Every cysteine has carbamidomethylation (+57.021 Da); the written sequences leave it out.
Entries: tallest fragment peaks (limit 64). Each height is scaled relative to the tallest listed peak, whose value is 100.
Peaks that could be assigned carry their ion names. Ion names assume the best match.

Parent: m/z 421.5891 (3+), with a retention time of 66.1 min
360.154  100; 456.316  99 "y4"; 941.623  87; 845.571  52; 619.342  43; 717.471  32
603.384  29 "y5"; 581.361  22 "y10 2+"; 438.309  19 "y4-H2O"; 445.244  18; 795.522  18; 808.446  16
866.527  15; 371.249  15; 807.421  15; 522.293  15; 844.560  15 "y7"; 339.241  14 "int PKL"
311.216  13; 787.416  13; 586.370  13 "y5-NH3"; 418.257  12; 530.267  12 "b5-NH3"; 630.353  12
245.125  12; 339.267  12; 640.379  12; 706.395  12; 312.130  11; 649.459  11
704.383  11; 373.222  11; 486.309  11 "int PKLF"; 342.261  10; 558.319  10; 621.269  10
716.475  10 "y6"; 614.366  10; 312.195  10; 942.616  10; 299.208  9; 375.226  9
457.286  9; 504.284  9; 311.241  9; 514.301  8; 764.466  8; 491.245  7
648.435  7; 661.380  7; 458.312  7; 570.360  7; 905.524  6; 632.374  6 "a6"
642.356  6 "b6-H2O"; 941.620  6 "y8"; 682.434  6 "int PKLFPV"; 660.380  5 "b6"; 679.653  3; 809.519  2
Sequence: TGYPKLFPVLK
P(correct): 99%
Mass error: +1.6 ppm | Intensity explained: 27% | Bonds covered: 6 of 10 | Source protein: Susd and RagB outer membrane lipoprotein (SAMN05444388_10227, A0A1M5IBB6) | Protein's organism: Flavobacterium johnsoniae

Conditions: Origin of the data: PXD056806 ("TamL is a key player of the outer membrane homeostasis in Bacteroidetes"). The sample was sourced from Flavobacterium johnsoniae. Conditions of this sample: medium: CYE medium. Peptides were generated by digestion with trypsin. The data come from timsTOF Pro.